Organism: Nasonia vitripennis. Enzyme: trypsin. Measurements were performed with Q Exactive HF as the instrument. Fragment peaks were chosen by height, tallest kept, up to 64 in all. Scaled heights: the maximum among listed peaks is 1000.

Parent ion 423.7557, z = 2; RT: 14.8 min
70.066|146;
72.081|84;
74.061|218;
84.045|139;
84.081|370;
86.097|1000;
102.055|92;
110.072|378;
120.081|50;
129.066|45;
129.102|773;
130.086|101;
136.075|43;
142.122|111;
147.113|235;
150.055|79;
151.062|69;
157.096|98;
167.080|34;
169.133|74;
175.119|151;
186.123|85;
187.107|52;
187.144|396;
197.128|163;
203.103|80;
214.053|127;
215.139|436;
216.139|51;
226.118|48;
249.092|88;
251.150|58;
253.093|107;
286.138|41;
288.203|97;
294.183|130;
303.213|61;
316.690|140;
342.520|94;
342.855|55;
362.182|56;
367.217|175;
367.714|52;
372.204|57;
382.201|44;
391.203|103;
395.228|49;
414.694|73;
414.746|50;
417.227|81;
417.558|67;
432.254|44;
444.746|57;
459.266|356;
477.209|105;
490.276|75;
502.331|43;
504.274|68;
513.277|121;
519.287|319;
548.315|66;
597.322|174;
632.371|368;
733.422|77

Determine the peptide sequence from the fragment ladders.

The precursor appears at m/z 423.7557 with charge 2+; its neutral mass is 845.497 Da.

y series, C-terminal end first, starting from the mass of water plus a proton (19.018):
y1 147.113: +128.095 = K
y2 303.213: +156.100 = R
y3 432.254: +129.041 = E
y4 519.287: +87.033 = S
y5 632.371: +113.084 = L/I
y6 733.422: +101.051 = T
Delta (MH+ - last y): 113.08 = L/I

LTLSERK, calculated mass 845.497 Da, is the peptide that was matched. The ladders do not distinguish L from I.

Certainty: 99%
Matched peaks: immonium T at 74.061; immonium E-H2O at 84.045; immonium K-NH3 at 84.081; immonium L/I at 86.097; immonium E at 102.055; y1-H2O at 129.102; y1-NH3 at 130.086; y1 at 147.113; a2 at 187.144; b2-H2O at 197.128; b2 at 215.139; y2 at 303.213; y5++ at 316.690; y6++ at 367.217; p-H2O++ at 414.746; y3 at 432.254; y4 at 519.287; y5 at 632.371; y6 at 733.422